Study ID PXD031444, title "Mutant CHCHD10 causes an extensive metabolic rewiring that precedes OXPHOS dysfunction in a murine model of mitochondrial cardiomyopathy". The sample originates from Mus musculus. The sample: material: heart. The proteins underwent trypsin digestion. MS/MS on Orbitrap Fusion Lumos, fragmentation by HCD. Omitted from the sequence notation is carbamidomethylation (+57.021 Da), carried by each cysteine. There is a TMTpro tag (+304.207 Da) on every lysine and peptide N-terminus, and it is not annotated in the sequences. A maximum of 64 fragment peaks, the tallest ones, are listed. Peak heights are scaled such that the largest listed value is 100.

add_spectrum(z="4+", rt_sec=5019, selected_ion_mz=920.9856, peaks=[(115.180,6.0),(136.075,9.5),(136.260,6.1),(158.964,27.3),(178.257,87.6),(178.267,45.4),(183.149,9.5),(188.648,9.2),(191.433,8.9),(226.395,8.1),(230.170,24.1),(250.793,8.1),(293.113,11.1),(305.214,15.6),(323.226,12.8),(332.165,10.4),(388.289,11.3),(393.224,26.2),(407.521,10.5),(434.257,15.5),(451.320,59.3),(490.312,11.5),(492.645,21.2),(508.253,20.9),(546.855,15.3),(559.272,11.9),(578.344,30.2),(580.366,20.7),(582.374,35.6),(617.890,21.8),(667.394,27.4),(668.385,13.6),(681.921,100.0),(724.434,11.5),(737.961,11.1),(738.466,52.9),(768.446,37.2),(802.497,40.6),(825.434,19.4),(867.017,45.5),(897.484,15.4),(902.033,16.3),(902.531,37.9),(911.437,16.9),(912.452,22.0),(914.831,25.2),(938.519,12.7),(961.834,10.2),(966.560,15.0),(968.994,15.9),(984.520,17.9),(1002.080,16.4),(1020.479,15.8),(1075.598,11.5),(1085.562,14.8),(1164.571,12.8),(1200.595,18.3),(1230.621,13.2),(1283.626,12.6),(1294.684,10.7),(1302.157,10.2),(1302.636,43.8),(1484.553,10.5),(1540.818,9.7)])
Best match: KNQLAAQIQEAQAM(ox)LAM(ox)DTSETSEK
Confidence in the match: confident
Calculated monoisotopic mass: 3679.9219 Da | Backbone bonds with an ion: 20 of 24 | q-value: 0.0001 | Protein: Laminin subunit alpha-5 (Lama5, Q61001) | Protein's organism: Mus musculus | Measured neutral mass: 3679.913 Da | Order not fixed by the main ion series: K1-Q3, L15-M17
Annotation:
305.214: intact tag
332.165: int AM(ox)L
451.320: y1
490.312: b3^2+
546.855: b4^2+
580.366: y2
582.374: b5^2+
617.890: b6^2+
667.394: y3
681.921: b7^2+
738.466: b8^2+
768.446: y4
802.497: b9^2+
867.017: b10^2+
897.484: y5
902.531: b11^2+
966.560: b12^2+
984.520: y6
1002.080: b13^2+
1075.598: b14^2+
1085.562: y7
1200.595: y8
1283.626: y9-64